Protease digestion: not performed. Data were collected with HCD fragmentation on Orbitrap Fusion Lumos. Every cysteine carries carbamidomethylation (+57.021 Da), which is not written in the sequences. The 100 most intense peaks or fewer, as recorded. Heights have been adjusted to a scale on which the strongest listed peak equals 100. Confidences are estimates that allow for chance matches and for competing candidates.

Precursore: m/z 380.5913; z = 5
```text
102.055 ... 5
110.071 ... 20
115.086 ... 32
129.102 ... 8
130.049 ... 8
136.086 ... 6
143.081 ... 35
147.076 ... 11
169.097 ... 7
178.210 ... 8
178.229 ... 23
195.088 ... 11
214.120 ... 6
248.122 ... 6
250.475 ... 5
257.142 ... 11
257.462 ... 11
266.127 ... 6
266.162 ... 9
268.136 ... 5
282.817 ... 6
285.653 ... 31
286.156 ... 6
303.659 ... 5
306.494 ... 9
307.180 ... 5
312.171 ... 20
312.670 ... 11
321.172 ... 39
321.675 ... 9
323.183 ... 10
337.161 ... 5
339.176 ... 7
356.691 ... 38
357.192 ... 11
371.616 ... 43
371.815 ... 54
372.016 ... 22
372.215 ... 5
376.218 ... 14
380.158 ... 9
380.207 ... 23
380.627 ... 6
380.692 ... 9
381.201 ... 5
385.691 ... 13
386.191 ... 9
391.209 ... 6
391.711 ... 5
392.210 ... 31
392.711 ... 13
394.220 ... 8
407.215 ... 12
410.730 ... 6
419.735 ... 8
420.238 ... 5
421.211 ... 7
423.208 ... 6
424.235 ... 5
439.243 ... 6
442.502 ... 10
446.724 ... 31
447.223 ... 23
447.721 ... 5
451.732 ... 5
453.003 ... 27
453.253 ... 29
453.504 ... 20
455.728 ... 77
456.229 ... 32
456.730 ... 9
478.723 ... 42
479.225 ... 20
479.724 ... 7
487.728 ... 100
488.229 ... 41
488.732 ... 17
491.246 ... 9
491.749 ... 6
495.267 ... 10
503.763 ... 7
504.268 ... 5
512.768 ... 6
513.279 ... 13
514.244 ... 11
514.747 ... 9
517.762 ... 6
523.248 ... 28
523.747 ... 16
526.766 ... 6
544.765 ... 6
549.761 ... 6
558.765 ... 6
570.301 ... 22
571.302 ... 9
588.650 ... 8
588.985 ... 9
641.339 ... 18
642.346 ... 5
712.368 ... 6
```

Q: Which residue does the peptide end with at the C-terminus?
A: Q, glutamine.

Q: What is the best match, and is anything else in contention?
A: EARQRM[Oxidation]ADAAAAAGHKTQ [confident]

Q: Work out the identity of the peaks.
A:
147.076 y1 +Q
248.122 y2 +T
376.218 y3 +K
513.279 y4 +H
257.142 y4++
570.301 y5 +G
285.653 y5++
712.368 y7 +AA
356.691 y7++
392.210 y8++ +A
641.339 b5
321.172 b5++
487.728 b8++ +M[Oxidation]AD
523.248 b9++ +A
558.765 b10++ +A
130.049 y1-NH3
495.267 y4-H2O
339.176 b3-H2O
312.171 b5-H2O++
385.691 b6-H2O++
421.211 b7-H2O++
478.723 b8-H2O++
514.244 b9-H2O++
549.761 b10-H2O++
102.055 a1
115.086 internal AA-CO
143.081 internal AA
195.088 internal GH
214.120 internal AAA
266.127 internal AGH
266.162 internal HK
323.183 internal GHK
337.161 internal AAGH
394.220 internal AGHK
110.071 imm(H)
286.156 y5++ isotope
312.670 b5-H2O++ isotope
321.675 b5++ isotope
357.192 y7++ isotope
386.191 b6-H2O++ isotope
392.711 y8++ isotope
479.225 b8-H2O++ isotope
479.724 b8-H2O++ 2nd isotope
488.229 b8++ isotope
488.732 b8++ 2nd isotope
514.747 b9-H2O++ isotope
523.747 b9++ isotope
571.302 y5 isotope
642.346 b5 isotope

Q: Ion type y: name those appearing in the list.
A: y1, y2, y3, y4, y5, y7 and y8.